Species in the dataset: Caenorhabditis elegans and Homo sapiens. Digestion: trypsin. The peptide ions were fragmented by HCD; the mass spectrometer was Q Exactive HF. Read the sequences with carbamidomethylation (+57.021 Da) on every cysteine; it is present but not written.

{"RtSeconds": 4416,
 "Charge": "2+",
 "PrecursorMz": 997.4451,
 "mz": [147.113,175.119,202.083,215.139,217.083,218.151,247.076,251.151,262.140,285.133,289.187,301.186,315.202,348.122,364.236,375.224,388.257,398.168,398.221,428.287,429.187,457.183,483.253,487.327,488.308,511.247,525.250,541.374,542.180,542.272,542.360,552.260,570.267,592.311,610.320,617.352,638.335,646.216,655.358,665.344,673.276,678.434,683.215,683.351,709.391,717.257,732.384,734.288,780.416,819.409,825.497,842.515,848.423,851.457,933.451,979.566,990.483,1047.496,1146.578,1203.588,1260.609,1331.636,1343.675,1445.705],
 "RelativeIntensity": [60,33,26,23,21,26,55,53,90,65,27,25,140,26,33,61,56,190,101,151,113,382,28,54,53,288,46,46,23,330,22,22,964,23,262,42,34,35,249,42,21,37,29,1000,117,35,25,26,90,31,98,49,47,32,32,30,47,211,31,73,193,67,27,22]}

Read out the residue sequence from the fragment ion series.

With a charge of 2+, the precursor at m/z 997.4451 amounts to 1992.876 Da as a neutral molecule.

From the C-terminus, the y series, with water plus one proton (19.018) as its origin:
y1 147.113: +128.095 = K
y2 262.140: +115.027 = D
y3 375.224: +113.084 = L/I
y4 488.308: +113.084 = L/I
y5 617.352: +129.044 = E
y6 732.384: +115.032 = D
y7 819.409: +87.025 = S
y8 933.451: +114.042 = N
y9 990.483: +57.032 = G
y10 1047.496: +57.013 = G
y11 1146.578: +99.082 = V
y12 1203.588: +57.010 = G
y13 1260.609: +57.021 = G
y14 1331.636: +71.027 = A
The whole peptide (MH+) lies 662.25 above the last y ion, matching a stretch of undetermined residues

b series (read from the N-terminus; start 1.007, a proton):
b2 247.076: +246.069 = a mass that would fit D + M
b3 348.122: +101.046 = T
b ion 734.288: +386.166 = a stretch of undetermined residues

b 348.122 plus y 1331.636 differs from the neutral mass plus two protons by 315.13 = a mass that would fit E + W

Reading, N- to C-terminus: (246.069 Da)T(315.13 Da)AGGVGGNSDELLDK (unresolved stretches are given as masses). Leu and Ile weigh the same, so both are written L.

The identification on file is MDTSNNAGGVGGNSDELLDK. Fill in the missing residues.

246.069 = MD (calculated 246.067)
315.13 = SNN (calculated 315.118)
The whole peptide comes to 1992.869 Da, against 1992.876 measured.

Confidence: 99%
Assigned peaks:
147.11: y(1)
262.14: y(2)
375.22: y(3)
488.31: y(4)
617.35: y(5)
732.38: y(6)
819.41: y(7)
933.45: y(8)
990.48: y(9)
1047.50: y(10)
1146.58: y(11)
1203.59: y(12)
1260.61: y(13)
1331.64: y(14)
1445.71: y(15)
247.08: b(2)
348.12: b(3)
734.29: b(7)
646.22: b(6)-NH3
717.26: b(7)-NH3